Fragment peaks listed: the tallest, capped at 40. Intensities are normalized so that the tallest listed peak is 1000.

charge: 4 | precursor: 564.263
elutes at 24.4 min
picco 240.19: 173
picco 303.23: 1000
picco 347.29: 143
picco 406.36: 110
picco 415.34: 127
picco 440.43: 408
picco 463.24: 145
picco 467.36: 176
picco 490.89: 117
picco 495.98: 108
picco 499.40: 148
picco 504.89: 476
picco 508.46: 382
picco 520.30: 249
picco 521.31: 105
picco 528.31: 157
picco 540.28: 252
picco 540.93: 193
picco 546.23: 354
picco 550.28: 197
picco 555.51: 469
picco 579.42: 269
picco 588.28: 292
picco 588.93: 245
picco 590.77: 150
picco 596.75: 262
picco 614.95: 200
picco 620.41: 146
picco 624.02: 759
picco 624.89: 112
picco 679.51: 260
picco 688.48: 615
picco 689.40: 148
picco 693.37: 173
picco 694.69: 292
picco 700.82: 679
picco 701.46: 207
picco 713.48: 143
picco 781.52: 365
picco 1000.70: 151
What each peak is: 520.30 is y5, 415.34 is y8++ +AHT, 508.46 is y10++ +GE, 588.28 is y11++ +C(cam), 624.02 is y12++ +A, 688.48 is y13++ +E, 781.52 is y15++ +GE, 596.75 is y17+++ +PE, 467.36 is b5, 693.37 is b7 +PE, 347.29 is b7++, 440.43 is b9++ +GE, 504.89 is b10++ +E, 540.28 is b11++ +A, 620.41 is b12++ +C(cam), 713.48 is b14++ +GE, 1000.70 is b20++, 614.95 is y12-H2O++, 679.51 is y13-H2O++, 546.23 is b6-H2O, 579.42 is y11-H2O++ or b17+++, 700.82 is y20+++ or b21+++, 521.31 is y5 isotope
Matches:
#1 GPGRVPEGEEAC(cam)GEAHTPPAVH [fairly confident]
Modifications: carbamidomethylation on C12
Bonds covered: 9 of 21
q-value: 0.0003
Protein match: Vasorin (VASN, Q6EMK4)
Position in protein: 539-560
Cleavage: one end was not made by the enzyme
Residues whose order the peaks leave open: G1-V5, P6-E7, G8-E9, G13-E14, A15-T17, P18-A20, V21-H22

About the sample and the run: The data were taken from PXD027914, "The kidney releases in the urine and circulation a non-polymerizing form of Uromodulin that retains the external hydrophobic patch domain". Taxonomy: Homo sapiens. Sample details: method: Orbitrap Fusion Lumos, chymotrypsin digest, CID. The protein sample was treated with chymotrypsin for digestion. Fragmentation was carried out by CID. Low-resolution MS/MS; allow 0.5 m/z on fragment masses.